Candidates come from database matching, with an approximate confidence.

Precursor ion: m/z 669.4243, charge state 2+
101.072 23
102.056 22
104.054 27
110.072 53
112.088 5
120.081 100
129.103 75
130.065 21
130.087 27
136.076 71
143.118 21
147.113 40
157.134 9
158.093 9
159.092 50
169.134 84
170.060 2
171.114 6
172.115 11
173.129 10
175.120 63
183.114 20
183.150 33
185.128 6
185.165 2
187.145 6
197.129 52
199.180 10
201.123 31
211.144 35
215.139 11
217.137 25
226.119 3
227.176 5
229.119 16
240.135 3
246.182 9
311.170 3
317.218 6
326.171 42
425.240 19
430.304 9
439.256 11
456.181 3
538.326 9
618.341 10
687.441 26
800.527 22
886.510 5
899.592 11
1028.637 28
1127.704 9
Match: IPVEVIGSILAVK
Posterior probability: 0.99
Runners-up: none found
Elemental formula: C63H112N14O17; Bond coverage: 9 of 12; Order taken from the database: I1-P2, G7-I9
Assignments:
101.072 23 ?
102.056 22 imm(E)
104.054 27 ?
110.072 53 ?
112.088 5 ?
120.081 100 ?
129.103 75 y1-H2O
130.065 21 ?
130.087 27 y1-NH3
136.076 71 ?
143.118 21 ?
147.113 40 y1
157.134 9 ?
158.093 9 ?
159.092 50 ?
169.134 84 ?
170.060 2 ?
171.114 6 ?
172.115 11 ?
173.129 10 ?
175.120 63 ?
183.114 20 ?
183.150 33 a2
185.128 6 ?
185.165 2 ?
187.145 6 ?
197.129 52 ?
199.180 10 ?
201.123 31 ?
211.144 35 b2
215.139 11 ?
217.137 25 ?
226.119 3 ?
227.176 5 ?
229.119 16 ?
240.135 3 ?
246.182 9 y2
311.170 3 ?
317.218 6 y3
326.171 42 int PVE
425.240 19 int PVEV
430.304 9 y4
439.256 11 b4
456.181 3 ?
538.326 9 b5
618.341 10 ?
687.441 26 y7
800.527 22 y8
886.510 5 ?
899.592 11 y9
1028.637 28 y10
1127.704 9 y11

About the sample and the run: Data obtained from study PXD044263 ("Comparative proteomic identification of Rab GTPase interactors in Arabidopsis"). Taxon: Arabidopsis thaliana. Experimental condition: strain: Col-0; material: roots; treatment: naphthyl acetic acid; dose: 5 µM; time: 3 days after treatment (17 days growth); medium: 0.3x Murashige and Skoog, 1% sucrose, liquid; extract: anti-GFP co-immunoprecipitation of crosslinked microsomes. The proteins underwent trypsin digestion. The mass spectrometer was Q Exactive.